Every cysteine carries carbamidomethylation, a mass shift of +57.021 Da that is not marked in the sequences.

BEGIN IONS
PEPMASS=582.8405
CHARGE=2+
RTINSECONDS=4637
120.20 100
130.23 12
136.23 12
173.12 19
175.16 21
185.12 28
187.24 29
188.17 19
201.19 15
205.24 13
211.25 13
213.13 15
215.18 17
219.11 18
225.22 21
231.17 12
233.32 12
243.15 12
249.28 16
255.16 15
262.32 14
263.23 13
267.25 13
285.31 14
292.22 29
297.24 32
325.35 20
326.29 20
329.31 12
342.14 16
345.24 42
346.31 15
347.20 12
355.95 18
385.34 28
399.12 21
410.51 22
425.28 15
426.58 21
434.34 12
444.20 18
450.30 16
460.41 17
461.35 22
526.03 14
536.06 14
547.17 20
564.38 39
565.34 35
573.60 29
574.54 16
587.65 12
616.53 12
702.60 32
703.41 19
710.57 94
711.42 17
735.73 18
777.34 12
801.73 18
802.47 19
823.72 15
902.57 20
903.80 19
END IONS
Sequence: QNVLPLDLPR
Posterior probability: 95%
Modified residues: none
Elemental formula: C52H89N15O15
Calculated mass: 1163.6663 Da
Precursor error: +0.2 ppm
Bonds covered: 5 of 9
Assigned peaks: y1 at 175.16 | y3 at 385.34 | y6 at 710.57 | y6++ at 355.95 | y7 at 823.72 | b2 at 243.15 | b3 at 342.14 | b2-H2O at 225.22 | b3-NH3 at 325.35 | a2 at 215.18 | y6 isotope at 711.42

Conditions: The proteins underwent trypsin digestion. Peptides were fragmented with HCD. MS2 resolution: low (0.5 m/z tolerance).